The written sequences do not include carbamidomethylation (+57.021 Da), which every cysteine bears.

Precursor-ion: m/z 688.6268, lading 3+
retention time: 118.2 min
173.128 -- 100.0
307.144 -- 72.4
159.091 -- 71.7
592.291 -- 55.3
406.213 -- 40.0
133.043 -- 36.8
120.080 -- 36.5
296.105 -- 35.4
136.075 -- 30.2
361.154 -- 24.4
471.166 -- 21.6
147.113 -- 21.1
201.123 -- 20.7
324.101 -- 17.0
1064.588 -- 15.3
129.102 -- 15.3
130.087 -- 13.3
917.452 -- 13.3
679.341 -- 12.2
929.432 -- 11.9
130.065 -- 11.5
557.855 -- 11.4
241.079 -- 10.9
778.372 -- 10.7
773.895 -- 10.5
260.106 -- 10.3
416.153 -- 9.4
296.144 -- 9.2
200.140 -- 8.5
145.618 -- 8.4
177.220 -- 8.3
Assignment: SICYFEQENDWWVCK - 99%
Matched intensity: 83%; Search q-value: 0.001; Protein match: Actin-related protein 2/3 complex subunit 1B (ARPC1B, O15143); Location: 121-135; Species: Homo sapiens; Peptide ends: one end was not made by the enzyme
Peak annotations:
173.128 -- 100.0 [a_2]
307.144 -- 72.4 [y_2]
159.091 -- 71.7 [imm. W]
592.291 -- 55.3 [y_4]
406.213 -- 40.0 [y_3]
133.043 -- 36.8 [imm. C(cam)]
120.080 -- 36.5 [imm. F]
296.105 -- 35.4 [int CY-CO]
136.075 -- 30.2 [imm. Y]
361.154 -- 24.4 [b_3]
471.166 -- 21.6 [int CYF]
147.113 -- 21.1 [y_1]
201.123 -- 20.7 [b_2]
324.101 -- 17.0 [int CY]
1064.588 -- 15.3 [?]
129.102 -- 15.3 [y_1-H2O]
130.087 -- 13.3 [y_1-NH3]
917.452 -- 13.3 [?]
679.341 -- 12.2 [?]
929.432 -- 11.9 [?]
130.065 -- 11.5 [?]
557.855 -- 11.4 [?]
241.079 -- 10.9 [?]
778.372 -- 10.7 [y_5]
773.895 -- 10.5 [?]
260.106 -- 10.3 [int VC]
416.153 -- 9.4 [int NDW]
296.144 -- 9.2 [?]
200.140 -- 8.5 [?]
145.618 -- 8.4 [?]
177.220 -- 8.3 [?]

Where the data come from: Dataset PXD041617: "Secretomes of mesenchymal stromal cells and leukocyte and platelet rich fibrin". Material from Homo sapiens was analysed. The sample: material: L-PRF conditioned medium; extract: conditioned medium, 3 kDa ultrafiltration. Protein cleavage by trypsin. Acquisition details: instrument LTQ Orbitrap Elite, fragmentation HCD.